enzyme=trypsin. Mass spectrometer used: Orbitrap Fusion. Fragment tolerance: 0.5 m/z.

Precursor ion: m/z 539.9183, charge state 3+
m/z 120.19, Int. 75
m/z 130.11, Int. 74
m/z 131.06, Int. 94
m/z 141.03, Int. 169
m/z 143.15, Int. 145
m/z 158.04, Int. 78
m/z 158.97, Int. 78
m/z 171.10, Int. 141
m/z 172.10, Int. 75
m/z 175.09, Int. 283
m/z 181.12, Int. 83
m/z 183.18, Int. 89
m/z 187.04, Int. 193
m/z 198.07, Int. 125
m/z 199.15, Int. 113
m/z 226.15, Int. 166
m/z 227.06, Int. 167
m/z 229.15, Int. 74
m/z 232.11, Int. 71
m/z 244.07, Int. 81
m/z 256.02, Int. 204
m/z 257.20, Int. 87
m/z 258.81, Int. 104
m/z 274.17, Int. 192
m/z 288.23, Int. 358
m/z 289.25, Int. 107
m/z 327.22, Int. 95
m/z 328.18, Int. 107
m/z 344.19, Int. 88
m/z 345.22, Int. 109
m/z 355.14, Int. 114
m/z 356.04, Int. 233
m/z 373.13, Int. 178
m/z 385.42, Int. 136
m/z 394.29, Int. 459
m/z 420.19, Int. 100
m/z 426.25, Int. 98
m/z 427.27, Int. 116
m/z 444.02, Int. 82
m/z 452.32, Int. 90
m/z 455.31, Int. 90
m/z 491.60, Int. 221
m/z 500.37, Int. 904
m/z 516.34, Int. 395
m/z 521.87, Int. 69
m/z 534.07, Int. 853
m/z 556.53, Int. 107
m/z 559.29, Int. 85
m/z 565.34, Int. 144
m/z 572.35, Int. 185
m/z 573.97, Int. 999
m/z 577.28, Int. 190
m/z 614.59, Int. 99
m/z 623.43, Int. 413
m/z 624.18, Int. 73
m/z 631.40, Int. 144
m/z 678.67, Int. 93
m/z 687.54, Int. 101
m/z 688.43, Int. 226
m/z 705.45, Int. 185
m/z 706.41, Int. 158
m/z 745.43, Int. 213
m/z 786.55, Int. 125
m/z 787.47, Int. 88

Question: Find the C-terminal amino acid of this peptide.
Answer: Residue: arginine (R).

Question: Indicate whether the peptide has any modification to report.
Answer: No reportable modification.

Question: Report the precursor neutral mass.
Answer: In daltons, 1616.733, from (m/z − 1.00728) × 3.

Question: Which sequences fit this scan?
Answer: QDEVFPDRDHFGR [99%]

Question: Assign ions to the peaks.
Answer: {"175.09": "y1", "232.11": "y2", "516.34": "y4", "631.40": "y5", "394.29": "y6^2", "500.37": "y8^2", "573.97": "y9^2", "623.43": "y10^2", "745.43": "y12^2", "244.07": "b2", "373.13": "b3", "158.04": "y1-NH3", "226.15": "b2-H2O", "227.06": "b2-NH3", "355.14": "b3-H2O", "345.22": "a3", "534.07": "prec-H2O^3", "120.19": "F immonium"}

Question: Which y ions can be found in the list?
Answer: y1, y2, y4, y5, y6, y8, y9, y10 and y12.